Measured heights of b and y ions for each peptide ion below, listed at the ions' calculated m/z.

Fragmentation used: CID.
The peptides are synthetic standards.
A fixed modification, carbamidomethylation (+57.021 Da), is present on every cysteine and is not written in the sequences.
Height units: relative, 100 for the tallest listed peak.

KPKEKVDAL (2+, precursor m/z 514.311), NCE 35
203.139 8 y2
226.155 29 b2
242.150 1 b4++
306.197 1 b5++
318.166 2 y3
354.250 4 b3
355.732 1 b6++
401.737 5 y7++
413.245 53 b7++
417.234 3 y4
448.764 100 b8++
450.263 54 y8++
483.293 9 b4
545.329 8 y5
611.388 6 b5
674.372 15 y6
710.456 13 b6
802.467 41 y7
825.483 15 b7
896.520 2 b8
899.520 62 y8

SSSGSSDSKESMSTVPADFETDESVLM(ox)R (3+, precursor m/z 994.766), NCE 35
311.173 1 y5++
319.125 1 b4
322.154 1 y2
406.157 1 b5
412.175 1 b9++
433.208 1 y7++
435.238 5 y3
493.189 1 b6
520.212 2 b11++
534.307 2 y4
548.253 1 y9++
585.733 2 b12++
608.216 4 b7
621.339 5 y5
629.249 5 b13++
679.301 3 y11++
679.772 3 b14++
695.248 1 b8
729.307 14 b15++
750.381 7 y6
763.346 100 y13++
813.352 7 b17++
823.343 6 b9
863.404 5 y15++
865.408 7 y7
906.920 6 y16++
944.399 5 b19++
952.385 11 b10
966.456 19 y8
1008.921 3 b20++
1015.956 2 y18++
1039.417 7 b11
1059.444 4 b21++
1080.477 2 y19++
1095.499 6 y9
1116.958 4 b22++
1144.525 3 y20++
1170.458 7 b12
1188.041 6 y21++
1224.995 3 b24++
1242.567 9 y10
1245.554 5 y22++
1257.490 3 b13
1274.529 4 b25++
1289.070 1 y23++
1332.586 3 y24++
1357.594 6 y11
1358.538 5 b14
1361.097 5 y25++
1404.589 4 b27++
1404.613 4 y26++
1428.631 3 y12
1457.606 39 b15
1525.684 61 y13
1554.659 1 b16
1624.752 1 y14
1625.696 2 b17
1725.800 1 y15
1812.832 1 y16

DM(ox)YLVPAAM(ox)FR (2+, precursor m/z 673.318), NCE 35
263.070 3 b2
306.152 1 y5++
322.187 1 y2
404.213 1 y7++
426.133 5 b3
469.223 2 y3
539.217 19 b4
540.260 6 y4
542.286 3 y9++
611.297 4 y5
615.804 19 y10++
638.285 57 b5
708.350 100 y6
735.338 2 b6
806.375 2 b7
807.418 27 y7
877.412 2 b8
920.502 6 y8
1024.448 1 b9
1083.566 5 y9
1171.516 1 b10
1230.601 1 y10

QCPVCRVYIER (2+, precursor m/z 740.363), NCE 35
289.096 11 b2
304.162 7 y2
340.192 1 y5++
386.149 2 b3
401.178 1 b6++
417.246 8 y3
418.243 4 y6++
450.713 1 b7++
485.218 4 b4
498.258 4 y7++
532.244 2 b8++
580.309 31 y4
596.319 66 y9++
645.248 5 b5
653.308 12 b10++
676.334 33 y10++
679.377 34 y5
801.349 8 b6
835.478 5 y6
900.418 9 b7
995.509 2 y7
1063.481 8 b8
1094.578 2 y8
1176.565 13 b9
1191.630 12 y9
1305.608 100 b10
1351.661 1 y10

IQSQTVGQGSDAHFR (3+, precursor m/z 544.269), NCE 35
175.119 1 y1
230.127 1 y3++
242.150 19 b2
265.645 1 y4++
322.187 2 y2
323.159 1 y5++
329.182 2 b3
366.675 1 y6++
395.186 3 y7++
457.241 1 b4
459.215 3 y8++
459.246 3 y3
487.726 9 y9++
530.283 2 y4
537.260 3 y10++
558.288 1 b5
587.784 7 y11++
645.310 2 y5
651.813 7 y12++
655.310 1 b13++
657.357 2 b6
695.329 100 y13++
714.378 1 b7
728.844 1 b14++
732.342 3 y6
759.358 11 y14++
789.364 4 y7
842.437 1 b8
899.458 1 b9
917.422 1 y8
974.444 3 y9
986.490 1 b10
1073.512 1 y10
1101.517 1 b11
1172.554 1 b12
1174.560 1 y11
1302.619 1 y12

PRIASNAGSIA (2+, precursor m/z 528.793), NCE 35
203.139 12 y2
254.161 5 b2
263.161 1 b5++
290.171 2 y3
347.193 6 y4
367.245 3 b3
384.212 8 b8++
418.230 3 y5
427.728 55 b9++
438.282 14 b4
480.267 2 y10++
484.270 100 b10++
619.305 9 y7
639.357 6 b6
690.342 2 y8
710.394 19 b7
767.416 16 b8
803.426 4 y9
854.448 58 b9
967.532 1 b10

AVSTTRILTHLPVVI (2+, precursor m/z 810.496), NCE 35
231.170 1 y2
258.145 1 b3
330.239 1 y3
365.216 1 b7++
427.292 21 y4
446.287 1 y8++
460.240 1 b5
472.282 1 b9++
540.376 5 y5
540.812 15 b10++
597.354 37 b11++
616.341 2 b6
631.403 1 y11++
645.880 10 b12++
677.434 4 y6
695.414 69 b13++
725.443 3 y13++
729.425 2 b7
744.948 100 b14++
778.482 11 y7
842.509 15 b8
891.566 1 y8
943.557 9 b9
1004.650 1 y9
1080.616 21 b10
1160.751 1 y10
1193.700 93 b11
1261.799 1 y11
1290.753 1 b12
1362.847 1 y12
1389.821 1 b13
1449.879 1 y13

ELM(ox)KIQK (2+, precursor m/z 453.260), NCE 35
147.113 19 y1
243.134 10 b2
275.171 7 y2
316.178 2 b5++
332.197 15 y5++
380.207 14 b6++
388.255 56 y3
388.739 56 y6++
390.169 17 b3
516.350 14 y4
518.264 7 b4
631.348 13 b5
663.386 34 y5
759.407 37 b6
776.470 100 y6

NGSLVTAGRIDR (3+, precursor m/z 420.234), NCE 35
172.072 14 b2
175.119 4 y1
202.119 1 y3++
259.104 10 b3
280.169 1 y4++
290.146 1 y2
308.680 8 y5++
344.198 18 y6++
372.188 8 b4
403.230 28 y3
444.257 96 y8++
471.256 4 b5
485.277 3 b10++
500.799 100 y9++
542.791 1 b11++
544.315 46 y10++
559.331 2 y4
572.825 51 y11++
616.353 1 y5
643.341 1 b7
687.390 1 y6
700.362 1 b8
788.437 1 y7
1000.590 1 y9